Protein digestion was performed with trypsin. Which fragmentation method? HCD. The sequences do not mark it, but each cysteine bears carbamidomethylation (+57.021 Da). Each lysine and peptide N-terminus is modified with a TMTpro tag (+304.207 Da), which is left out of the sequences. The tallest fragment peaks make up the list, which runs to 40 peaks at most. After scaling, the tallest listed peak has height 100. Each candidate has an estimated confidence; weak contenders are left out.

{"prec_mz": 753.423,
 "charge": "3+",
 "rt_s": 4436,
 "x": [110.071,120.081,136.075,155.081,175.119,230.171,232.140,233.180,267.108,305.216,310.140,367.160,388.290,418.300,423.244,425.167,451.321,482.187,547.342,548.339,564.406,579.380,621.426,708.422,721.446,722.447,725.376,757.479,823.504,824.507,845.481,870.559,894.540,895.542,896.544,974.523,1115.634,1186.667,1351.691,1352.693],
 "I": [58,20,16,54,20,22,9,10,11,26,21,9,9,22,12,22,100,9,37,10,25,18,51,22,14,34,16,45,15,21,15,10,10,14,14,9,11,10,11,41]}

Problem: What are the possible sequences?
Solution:
- LEPIIEDAVEHEQK, very strong, 99%

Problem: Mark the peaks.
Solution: 110.071 -> imm H, 305.216 -> tag ion, 418.300 -> b(1), 423.244 -> y(4) 2+, 451.321 -> y(1), 547.342 -> b(2), 579.380 -> y(2), 708.422 -> y(3), 757.479 -> b(4), 845.481 -> y(4), 870.559 -> b(5), 974.523 -> y(5)

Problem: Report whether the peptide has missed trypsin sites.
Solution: Count: 0.

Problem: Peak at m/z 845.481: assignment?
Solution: The ion y(4) accounts for m/z 845.481: the last 4 residues (HEQK), charge 1+.

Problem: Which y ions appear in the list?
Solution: y1, y2, y3, y4 and y5.